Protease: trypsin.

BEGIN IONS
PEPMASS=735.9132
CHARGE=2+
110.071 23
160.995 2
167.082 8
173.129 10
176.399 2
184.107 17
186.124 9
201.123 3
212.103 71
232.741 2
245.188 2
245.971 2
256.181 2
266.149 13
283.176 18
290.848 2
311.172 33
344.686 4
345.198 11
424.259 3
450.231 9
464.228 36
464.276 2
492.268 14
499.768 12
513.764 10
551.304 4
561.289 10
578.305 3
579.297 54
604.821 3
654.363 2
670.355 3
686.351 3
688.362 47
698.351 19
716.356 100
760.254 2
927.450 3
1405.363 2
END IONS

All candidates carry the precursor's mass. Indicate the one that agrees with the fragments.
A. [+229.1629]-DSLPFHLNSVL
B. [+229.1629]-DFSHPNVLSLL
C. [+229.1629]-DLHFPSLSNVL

Answer: B, [+229.1629]-DFSHPNVLSLL. Looking at matched b and y ions, we get 2 for A, 9 for B and 2 for C.

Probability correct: 0.99
Fragment ions:
110.071	imm(H)
173.129	int LS-CO
184.107	int PN-CO
201.123	int LS
212.103	int PN
245.188	y2
311.172	int PNV
345.198	b1
424.259	int PNVL
464.228	b6(2+)
464.276	a2
492.268	b2
513.764	b7(2+)
551.304	a3
561.289	b3-H2O
579.297	b3
604.821	b9-H2O(2+)
670.355	b10(2+)
688.362	a4
698.351	b4-H2O
716.356	b4
927.450	b6